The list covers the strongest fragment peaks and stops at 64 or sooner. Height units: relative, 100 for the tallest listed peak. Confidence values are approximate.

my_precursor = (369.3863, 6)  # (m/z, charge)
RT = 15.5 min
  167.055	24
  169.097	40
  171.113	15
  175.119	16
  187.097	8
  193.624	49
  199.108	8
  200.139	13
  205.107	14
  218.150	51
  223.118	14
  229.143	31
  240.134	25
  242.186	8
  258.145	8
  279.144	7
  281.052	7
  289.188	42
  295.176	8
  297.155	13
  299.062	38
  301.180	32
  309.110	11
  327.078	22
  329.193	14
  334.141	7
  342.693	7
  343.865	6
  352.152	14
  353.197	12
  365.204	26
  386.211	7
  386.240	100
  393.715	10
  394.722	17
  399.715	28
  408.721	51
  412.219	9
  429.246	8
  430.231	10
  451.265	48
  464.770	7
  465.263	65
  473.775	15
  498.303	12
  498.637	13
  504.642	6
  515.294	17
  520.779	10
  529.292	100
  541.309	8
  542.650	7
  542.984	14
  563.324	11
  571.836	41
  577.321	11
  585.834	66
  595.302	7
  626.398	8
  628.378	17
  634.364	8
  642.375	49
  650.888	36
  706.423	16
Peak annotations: 218.150: y2 | 289.188: y3 | 386.240: y4 | 193.624: y4²⁺ | 365.204: b3 | 408.721: b7²⁺ | 465.263: b8²⁺ | 529.292: b9²⁺ | 353.197: b9³⁺ | 585.834: b10²⁺ | 642.375: b11²⁺ | 706.423: b12²⁺ | 542.650: b14³⁺ | 200.139: y2-H2O | 399.715: b7-H2O²⁺ | 520.779: b9-NH3²⁺ | 577.321: b10-NH3²⁺ | 169.097: internal-PA | 240.134: internal-PAA | 242.186: internal-IK | 430.231: internal-KVDS
ID: HRARAHSIQIIKVDSIPAAK
Estimated probability: 0.99
Modified residues: none; Formula: C97H167N33O26; Share of listed intensity explained: 55%; Backbone bonds with an ion: 11 of 19; Taxon: Drosophila melanogaster; Precursor neutral mass: 2210.274 Da

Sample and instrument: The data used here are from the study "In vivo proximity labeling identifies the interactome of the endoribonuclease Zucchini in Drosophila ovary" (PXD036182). Sample from Drosophila melanogaster. Sample conditions: material: ovary; genotype: transgenic Zucchini-TurboID; treatment: bait: Zucchini-TurboID; extract: streptavidin-enriched biotinylated peptides. Digestion of the proteins employed trypsin. Instrument and fragmentation method: Orbitrap Eclipse, HCD.